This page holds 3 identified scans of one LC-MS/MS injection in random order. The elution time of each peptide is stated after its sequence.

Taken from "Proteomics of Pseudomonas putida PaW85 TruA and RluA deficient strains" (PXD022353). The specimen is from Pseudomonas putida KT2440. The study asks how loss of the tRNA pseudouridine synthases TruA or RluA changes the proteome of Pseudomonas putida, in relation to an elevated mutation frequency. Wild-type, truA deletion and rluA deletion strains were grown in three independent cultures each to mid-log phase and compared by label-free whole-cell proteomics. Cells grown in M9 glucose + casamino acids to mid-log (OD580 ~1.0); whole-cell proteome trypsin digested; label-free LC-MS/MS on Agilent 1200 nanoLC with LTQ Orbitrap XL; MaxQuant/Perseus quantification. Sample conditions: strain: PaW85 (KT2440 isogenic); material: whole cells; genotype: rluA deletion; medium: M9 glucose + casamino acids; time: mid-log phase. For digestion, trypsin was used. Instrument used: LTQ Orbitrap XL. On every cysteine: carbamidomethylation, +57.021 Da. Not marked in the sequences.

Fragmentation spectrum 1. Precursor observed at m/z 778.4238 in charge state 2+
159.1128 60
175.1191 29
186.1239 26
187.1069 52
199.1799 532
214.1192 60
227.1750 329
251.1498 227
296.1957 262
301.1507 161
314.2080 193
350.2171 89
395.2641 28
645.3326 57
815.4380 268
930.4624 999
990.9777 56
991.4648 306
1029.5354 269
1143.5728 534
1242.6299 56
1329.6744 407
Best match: IISVNVN[Deamidated]GIQAAAER
ID confidence: 99%
Other contenders: none
Annotated peaks:
| m/z | ion |
|---|---|
| 175.1191 | y1 |
| 645.3326 | y6 |
| 815.4380 | y8 |
| 930.4624 | y9 |
| 1029.5354 | y10 |
| 1143.5728 | y11 |
| 1242.6299 | y12 |
| 1329.6744 | y13 |
| 227.1750 | b2 |
| 314.2080 | b3 |
| 296.1957 | b3-H2O |
| 395.2641 | b4-H2O |
| 199.1799 | a2 |
| 159.1128 | internal-SV-CO |
| 186.1239 | internal-VN-CO |
| 187.1069 | internal-SV |
| 214.1192 | internal-VN |
| 301.1507 | internal-SVN |
Eluted at 128.9 min

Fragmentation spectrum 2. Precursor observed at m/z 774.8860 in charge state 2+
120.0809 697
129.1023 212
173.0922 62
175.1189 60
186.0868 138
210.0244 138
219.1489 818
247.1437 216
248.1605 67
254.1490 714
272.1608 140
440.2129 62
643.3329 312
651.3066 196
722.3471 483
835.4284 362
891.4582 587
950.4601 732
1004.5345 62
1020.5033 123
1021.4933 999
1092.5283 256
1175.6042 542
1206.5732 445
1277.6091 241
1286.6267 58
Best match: ATVANAAN[Deamidated]LAAFEER
ID confidence: 99%
Other contenders: none
Annotated peaks:
| m/z | ion |
|---|---|
| 175.1189 | y1 |
| 651.3066 | y5 |
| 722.3471 | y6 |
| 835.4284 | y7 |
| 950.4601 | y8 |
| 1021.4933 | y9 |
| 1092.5283 | y10 |
| 1206.5732 | y11 |
| 1277.6091 | y12 |
| 173.0922 | b2 |
| 272.1608 | b3 |
| 254.1490 | b3-H2O |
| 440.2129 | b5-NH3 |
| 186.0868 | internal-AN |
| 120.0809 | Imm-F |
Eluted at 143.6 min

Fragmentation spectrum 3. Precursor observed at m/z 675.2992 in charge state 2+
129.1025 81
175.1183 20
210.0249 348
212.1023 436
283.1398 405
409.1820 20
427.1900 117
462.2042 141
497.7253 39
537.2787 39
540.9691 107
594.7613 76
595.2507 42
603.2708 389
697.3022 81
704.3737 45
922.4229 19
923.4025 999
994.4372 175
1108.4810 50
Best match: GSPNAPQ[Deamidated]CGFSAR
ID confidence: 95%
Other contenders: none
Annotated peaks:
| m/z | ion |
|---|---|
| 175.1183 | y1 |
| 537.2787 | y5 |
| 697.3022 | y6 |
| 923.4025 | y8 |
| 462.2042 | y8^2+ |
| 994.4372 | y9 |
| 497.7253 | y9^2+ |
| 1108.4810 | y10 |
| 603.2708 | y11^2+ |
| 427.1900 | b5 |
| 594.7613 | y11-NH3^2+ |
| 409.1820 | b5-H2O |
| 212.1023 | internal-PN |
| 283.1398 | internal-PNA |
Eluted at 67.8 min